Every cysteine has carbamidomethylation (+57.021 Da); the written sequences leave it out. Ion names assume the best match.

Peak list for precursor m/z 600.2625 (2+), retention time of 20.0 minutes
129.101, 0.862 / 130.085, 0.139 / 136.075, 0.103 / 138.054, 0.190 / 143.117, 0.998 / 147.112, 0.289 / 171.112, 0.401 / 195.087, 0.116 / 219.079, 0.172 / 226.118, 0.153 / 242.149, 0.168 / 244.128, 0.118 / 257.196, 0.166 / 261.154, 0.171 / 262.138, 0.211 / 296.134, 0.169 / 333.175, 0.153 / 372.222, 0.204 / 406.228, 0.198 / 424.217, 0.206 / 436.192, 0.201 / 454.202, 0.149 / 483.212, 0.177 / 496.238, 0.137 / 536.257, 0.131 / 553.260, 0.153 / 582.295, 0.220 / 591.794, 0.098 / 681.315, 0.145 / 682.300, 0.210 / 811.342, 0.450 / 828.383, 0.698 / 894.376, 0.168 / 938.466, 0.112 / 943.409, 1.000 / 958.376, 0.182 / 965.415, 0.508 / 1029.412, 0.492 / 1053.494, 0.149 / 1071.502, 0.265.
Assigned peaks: y1 (147.112), y2 (261.154), y3 (424.217), y4 (553.260), y5 (682.300), y6 (811.342), y7 (958.376), y8 (1029.412), b2 (171.112), b3 (242.149), y1-18 (129.101), y1-17 (130.085), y2-17 (244.128), y7-64 (894.376), y8-64 (965.415), a2 (143.117), imm(Y) (136.075)
Sequence: AVAM[+15.9949]EEEYNK
How sure: 99%
Monoisotopic mass: 1198.5176 Da; Mass error: -6.0 ppm; Bonds covered: 8 of 9; Source protein: Lon protease (lon, A5FG89); Location: 593-602; Precursor neutral mass: 1198.510 Da; Order taken from the database: A1-V2
Probable co-eluting peptide: KKDFGQYADK, charge 2, m/z 600.30; its peaks: b2 (257.196), y2 (262.138), y3 (333.175), b3 (372.222), y4 (496.238), y6 (681.315), y7 (828.383), b8 (938.466), y8 (943.409), b9 (1053.494), y9 (1071.502)

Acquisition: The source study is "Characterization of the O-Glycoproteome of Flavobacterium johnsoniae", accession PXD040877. Material from Flavobacterium johnsoniae UW101 was analysed. Recorded for this sample: strain: UW101; material: soluble fraction; extract: SDS-PAGE gel bands, trypsin digest. Proteolytic enzyme: trypsin. These spectra were measured on Orbitrap Fusion Lumos.